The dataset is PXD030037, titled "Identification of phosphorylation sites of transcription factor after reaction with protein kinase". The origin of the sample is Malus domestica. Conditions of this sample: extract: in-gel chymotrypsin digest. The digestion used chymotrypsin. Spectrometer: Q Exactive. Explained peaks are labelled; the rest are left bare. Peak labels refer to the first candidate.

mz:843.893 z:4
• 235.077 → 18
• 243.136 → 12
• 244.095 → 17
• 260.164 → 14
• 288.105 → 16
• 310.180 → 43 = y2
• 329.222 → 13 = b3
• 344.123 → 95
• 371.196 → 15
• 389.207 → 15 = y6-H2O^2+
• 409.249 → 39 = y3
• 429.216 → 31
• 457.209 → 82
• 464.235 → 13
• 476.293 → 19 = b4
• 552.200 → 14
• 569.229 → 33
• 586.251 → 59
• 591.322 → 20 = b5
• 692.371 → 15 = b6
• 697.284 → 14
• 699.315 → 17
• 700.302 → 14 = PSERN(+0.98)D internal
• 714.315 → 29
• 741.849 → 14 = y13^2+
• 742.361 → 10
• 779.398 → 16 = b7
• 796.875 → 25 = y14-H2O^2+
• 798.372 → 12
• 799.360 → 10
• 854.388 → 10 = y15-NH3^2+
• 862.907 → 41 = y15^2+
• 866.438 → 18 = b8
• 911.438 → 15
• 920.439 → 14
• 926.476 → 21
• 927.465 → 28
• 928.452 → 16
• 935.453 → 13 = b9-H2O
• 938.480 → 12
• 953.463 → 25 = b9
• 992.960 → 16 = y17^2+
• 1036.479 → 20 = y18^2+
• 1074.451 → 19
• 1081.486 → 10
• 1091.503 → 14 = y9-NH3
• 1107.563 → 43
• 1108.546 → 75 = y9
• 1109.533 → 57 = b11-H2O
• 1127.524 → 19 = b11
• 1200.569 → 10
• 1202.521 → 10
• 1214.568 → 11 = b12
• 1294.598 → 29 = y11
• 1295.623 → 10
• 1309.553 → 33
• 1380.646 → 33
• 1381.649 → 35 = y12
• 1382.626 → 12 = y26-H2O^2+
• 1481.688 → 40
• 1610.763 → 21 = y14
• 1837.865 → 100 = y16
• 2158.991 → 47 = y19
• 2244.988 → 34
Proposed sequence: SKIFDTSSSSSSSSM(+15.99)LNQTSGEPSERN(+0.98)DVKY - very likely, 90%
Elemental formula: C137H218N38O59S | Explained intensity: 48% | Bonds covered: 20 of 30 | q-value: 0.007 | Order taken from the database: S1-I3, G21-E22, P23-D28, K30-Y31